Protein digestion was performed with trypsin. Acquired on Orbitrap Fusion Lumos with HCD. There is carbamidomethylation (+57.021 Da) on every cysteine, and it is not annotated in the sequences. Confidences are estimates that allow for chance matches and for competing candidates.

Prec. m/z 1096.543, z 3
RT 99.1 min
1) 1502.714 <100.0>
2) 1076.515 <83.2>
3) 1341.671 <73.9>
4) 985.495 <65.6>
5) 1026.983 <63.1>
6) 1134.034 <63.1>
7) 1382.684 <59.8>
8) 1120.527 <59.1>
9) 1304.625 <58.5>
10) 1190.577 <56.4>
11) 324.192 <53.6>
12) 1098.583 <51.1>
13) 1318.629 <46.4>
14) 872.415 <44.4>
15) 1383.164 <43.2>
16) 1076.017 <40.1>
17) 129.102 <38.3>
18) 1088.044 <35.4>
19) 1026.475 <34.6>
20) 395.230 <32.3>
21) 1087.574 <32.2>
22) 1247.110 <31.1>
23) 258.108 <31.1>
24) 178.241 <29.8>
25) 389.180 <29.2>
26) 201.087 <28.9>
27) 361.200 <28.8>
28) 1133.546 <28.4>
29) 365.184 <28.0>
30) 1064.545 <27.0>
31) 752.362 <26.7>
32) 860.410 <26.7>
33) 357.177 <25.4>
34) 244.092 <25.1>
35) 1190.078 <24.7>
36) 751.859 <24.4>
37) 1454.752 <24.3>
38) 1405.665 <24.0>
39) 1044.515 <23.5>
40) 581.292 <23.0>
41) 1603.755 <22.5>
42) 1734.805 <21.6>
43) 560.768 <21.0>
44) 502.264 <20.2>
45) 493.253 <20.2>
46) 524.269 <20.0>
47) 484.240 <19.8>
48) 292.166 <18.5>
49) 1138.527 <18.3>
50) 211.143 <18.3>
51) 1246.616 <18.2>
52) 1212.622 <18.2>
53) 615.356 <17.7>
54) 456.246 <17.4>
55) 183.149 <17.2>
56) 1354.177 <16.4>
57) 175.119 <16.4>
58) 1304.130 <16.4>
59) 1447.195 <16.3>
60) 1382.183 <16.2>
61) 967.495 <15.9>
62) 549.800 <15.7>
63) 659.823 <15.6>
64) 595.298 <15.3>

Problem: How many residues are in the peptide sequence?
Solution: 30 amino acid residues.

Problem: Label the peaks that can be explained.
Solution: 129.102 (y1-H2O), 183.149 (a2), 211.143 (b2), 244.092 (internal GGE), 357.177 (internal IGGE), 365.184 (y3), 389.180 (internal PYQ), 456.246 (a5), 484.240 (b5), 502.264 (internal PYQL), 560.768 (y9++), 581.292 (b6), 595.298 (y5), 659.823 (y11++), 751.859 (y13++), 752.362 (y13++ isotope), 860.410 (y7), 872.415 (b8), 967.495 (b9-H2O), 985.495 (b9), 1098.583 (b10), 1120.527 (y9), 1212.622 (b12), 1318.629 (y11), 1341.671 (b13), 1354.177 (y24++), 1405.665 (y12), 1454.752 (b14), 1502.714 (y13), 1603.755 (y14), 1734.805 (y15)

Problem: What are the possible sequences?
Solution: LPEGSPYQLIGGELVMTPSPTPYHQMVSMK
Posterior probability: 85%
Other candidates: PLEGSPYQLIGGELVMTPSPTPYHQMVSMK - 10%
Two adjacent residues could be the other way round.

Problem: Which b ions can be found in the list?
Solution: b2, b5, b6, b8, b9, b10, b12, b13 and b14.

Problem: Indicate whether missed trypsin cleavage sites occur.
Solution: None were missed.